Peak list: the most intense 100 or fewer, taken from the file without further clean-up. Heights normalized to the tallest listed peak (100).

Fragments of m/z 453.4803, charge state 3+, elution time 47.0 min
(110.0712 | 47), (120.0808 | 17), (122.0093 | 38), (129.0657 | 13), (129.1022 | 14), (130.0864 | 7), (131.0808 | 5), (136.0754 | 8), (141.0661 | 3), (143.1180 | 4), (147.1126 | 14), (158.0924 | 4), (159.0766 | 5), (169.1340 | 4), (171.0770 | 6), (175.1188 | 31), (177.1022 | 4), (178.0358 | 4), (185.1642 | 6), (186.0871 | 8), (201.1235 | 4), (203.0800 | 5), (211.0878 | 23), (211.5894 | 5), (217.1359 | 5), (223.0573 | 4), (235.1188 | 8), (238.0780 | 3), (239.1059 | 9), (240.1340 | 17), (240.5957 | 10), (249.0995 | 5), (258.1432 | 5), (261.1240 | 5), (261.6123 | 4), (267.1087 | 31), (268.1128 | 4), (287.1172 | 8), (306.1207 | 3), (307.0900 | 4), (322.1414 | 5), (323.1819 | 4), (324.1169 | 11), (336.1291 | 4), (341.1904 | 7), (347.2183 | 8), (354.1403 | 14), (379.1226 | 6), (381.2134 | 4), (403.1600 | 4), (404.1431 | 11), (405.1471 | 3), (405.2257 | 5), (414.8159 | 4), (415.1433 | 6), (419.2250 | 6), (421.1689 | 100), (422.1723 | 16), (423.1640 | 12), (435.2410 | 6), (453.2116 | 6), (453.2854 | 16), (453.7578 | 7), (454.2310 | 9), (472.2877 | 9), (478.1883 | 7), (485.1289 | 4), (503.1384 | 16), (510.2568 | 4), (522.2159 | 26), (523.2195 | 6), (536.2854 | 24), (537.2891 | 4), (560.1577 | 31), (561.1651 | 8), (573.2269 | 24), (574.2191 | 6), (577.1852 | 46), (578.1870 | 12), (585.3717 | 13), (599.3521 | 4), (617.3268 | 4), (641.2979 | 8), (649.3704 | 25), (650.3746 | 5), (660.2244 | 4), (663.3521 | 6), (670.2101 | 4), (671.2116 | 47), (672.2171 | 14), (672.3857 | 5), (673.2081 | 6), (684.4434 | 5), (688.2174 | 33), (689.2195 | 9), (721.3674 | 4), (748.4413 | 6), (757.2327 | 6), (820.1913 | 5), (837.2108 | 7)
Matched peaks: {"175.1188": "y1 +R", "324.1169": "y2 +C[+45.9877]", "421.1689": "y3 +P", "211.0878": "y3^2", "522.2159": "y4 +T", "261.6123": "y4^2", "671.2116": "y5 +C[+45.9877]", "267.1087": "b2 +HE", "354.1403": "b3 +S", "503.1384": "b4 +C[+45.9877]", "560.1577": "b5 +G", "688.2174": "b6 +Q", "837.2108": "b7 +C[+45.9877]", "158.0924": "y1-NH3", "307.0900": "y2-NH3", "403.1600": "y3-H2O", "404.1431": "y3-NH3", "249.0995": "b2-H2O", "336.1291": "b3-H2O", "485.1289": "b4-H2O", "670.2101": "b6-H2O", "820.1913": "b7-NH3", "660.2244": "a6", "186.0871": "int GQ", "110.0712": "Imm-H", "211.5894": "y3^2 isotope", "268.1128": "b2 isotope", "405.1471": "y3-NH3 isotope", "422.1723": "y3 isotope", "523.2195": "y4 isotope", "561.1651": "b5 isotope", "672.2171": "y5 isotope", "689.2195": "b6 isotope"}
Best match: HESC[+45.9877]GQC[+45.9877]TPC[+45.9877]R, high
Mods: methylthio (MMTS) blocking on C4, methylthio (MMTS) blocking on C7 and methylthio (MMTS) blocking on C10
Elemental formula: C48H79N17O17S6
Monoisotopic mass: 1357.4164 Da
Share of listed intensity explained: 48%
Bonds covered: 9 of 10
Protein: NADH dehydrogenase [ubiquinone] flavoprotein 1, mitochondrial (Ndufv1, A0A8I6ALF5)
Protein's organism: Rattus norvegicus
Order taken from the database: H1-E2

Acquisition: The sample derives from Rattus norvegicus. Sample conditions: strain: BXH6 recombinant inbred; material: liver; genotype: wild type. Protein digestion was performed with trypsin. MS/MS on Orbitrap Exploris 480, fragmentation by HCD.